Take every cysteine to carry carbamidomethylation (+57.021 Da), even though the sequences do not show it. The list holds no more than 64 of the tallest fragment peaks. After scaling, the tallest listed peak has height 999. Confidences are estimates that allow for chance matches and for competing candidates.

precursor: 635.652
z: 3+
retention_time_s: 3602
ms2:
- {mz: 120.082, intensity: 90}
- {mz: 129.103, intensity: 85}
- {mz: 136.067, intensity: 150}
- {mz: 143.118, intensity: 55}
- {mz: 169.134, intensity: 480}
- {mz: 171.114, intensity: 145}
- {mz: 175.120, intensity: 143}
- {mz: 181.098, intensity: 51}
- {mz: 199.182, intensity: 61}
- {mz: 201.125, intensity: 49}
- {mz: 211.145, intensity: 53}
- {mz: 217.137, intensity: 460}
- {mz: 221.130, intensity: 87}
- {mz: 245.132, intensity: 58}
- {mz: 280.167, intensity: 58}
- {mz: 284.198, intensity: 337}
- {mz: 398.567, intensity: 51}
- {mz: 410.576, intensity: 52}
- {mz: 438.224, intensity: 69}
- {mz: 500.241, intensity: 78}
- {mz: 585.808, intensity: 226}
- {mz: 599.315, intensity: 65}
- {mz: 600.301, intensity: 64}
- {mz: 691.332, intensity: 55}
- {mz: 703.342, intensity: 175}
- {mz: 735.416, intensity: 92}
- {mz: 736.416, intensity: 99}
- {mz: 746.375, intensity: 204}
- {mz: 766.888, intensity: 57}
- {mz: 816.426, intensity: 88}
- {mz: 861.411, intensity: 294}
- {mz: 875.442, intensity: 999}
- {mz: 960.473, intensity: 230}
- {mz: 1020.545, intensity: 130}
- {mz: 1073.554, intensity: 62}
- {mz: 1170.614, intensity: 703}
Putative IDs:
1. IMTSSSQPLVDFVHMGR [almost certain, 99%]
Intensity explained: 43%
Backbone bonds with an ion: 9 of 16
From protein: DNA-binding transcriptional regulator NtrC (BruAb2_0082, Q57A01)
Location: 277-293
Matched peaks: immonium F = 120.082; y1+ = 175.120; int PL = 211.145; a2+ = 217.137; b2+ = 245.132; y4+ = 500.241; y10++ = 585.808; y5+ = 599.315; y6+ = 746.375; y7+ = 861.411; y8+ = 960.473; y9+ = 1073.554; y10+ = 1170.614

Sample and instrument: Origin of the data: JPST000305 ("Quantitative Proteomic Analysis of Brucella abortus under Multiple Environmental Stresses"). The sample under study is from Brucella abortus. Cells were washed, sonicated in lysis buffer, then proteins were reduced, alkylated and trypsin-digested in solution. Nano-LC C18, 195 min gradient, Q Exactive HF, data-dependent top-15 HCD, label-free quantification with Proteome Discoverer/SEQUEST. Sample conditions: strain: 104-M; material: cells. Protease for the digest: trypsin.